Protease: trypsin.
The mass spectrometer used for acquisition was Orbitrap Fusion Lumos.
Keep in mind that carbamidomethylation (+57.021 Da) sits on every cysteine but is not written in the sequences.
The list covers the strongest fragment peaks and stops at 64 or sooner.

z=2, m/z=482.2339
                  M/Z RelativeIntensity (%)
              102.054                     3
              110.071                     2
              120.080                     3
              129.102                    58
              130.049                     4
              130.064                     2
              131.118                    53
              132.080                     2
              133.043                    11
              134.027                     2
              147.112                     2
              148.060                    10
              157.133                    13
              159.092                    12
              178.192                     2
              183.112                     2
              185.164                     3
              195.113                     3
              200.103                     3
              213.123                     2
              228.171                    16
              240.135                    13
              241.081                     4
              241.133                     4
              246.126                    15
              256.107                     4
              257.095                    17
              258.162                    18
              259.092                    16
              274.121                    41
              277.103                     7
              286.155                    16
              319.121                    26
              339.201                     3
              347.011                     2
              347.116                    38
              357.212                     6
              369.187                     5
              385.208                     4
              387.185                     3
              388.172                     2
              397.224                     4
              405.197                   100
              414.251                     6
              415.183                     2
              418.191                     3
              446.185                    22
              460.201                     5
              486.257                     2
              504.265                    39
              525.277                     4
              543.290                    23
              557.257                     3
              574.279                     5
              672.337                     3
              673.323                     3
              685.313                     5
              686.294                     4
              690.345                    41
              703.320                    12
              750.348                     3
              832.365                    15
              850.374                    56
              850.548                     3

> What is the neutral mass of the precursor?
With 1.00728 as the proton mass, (m/z − 1.00728) × 2 = 962.453 Da.

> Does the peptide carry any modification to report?
No modification to report.

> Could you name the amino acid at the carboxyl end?
E (glutamate).

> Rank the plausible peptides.
ICWVKEE
How sure: 0.99

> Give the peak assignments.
[(148.06, "y1"), (277.10, "y2"), (405.20, "y3"), (504.27, "y4"), (690.35, "y5"), (850.37, "y6"), (274.12, "b2"), (460.20, "b3"), (130.05, "y1-H2O"), (259.09, "y2-H2O"), (387.19, "y3-H2O"), (388.17, "y3-NH3"), (486.26, "y4-H2O"), (672.34, "y5-H2O"), (673.32, "y5-NH3"), (832.37, "y6-H2O"), (246.13, "a2"), (228.17, "internal VK"), (286.16, "internal WV"), (319.12, "internal CW-CO"), (339.20, "internal VKE-H2O"), (347.12, "internal CW"), (357.21, "internal VKE"), (414.25, "internal WVK"), (446.19, "internal CWV"), (543.29, "internal WVKE"), (574.28, "internal CWVK"), (102.05, "imm(E)"), (133.04, "imm(C(cam))"), (159.09, "imm(W)")]

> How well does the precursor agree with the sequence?
Expected m/z 482.2339; deviation +0.1 ppm.

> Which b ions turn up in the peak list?
b2 and b3.

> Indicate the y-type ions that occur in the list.
y1, y2, y3, y4, y5 and y6.

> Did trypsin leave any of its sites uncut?
Yes, 1; the enzyme did not cut after K5.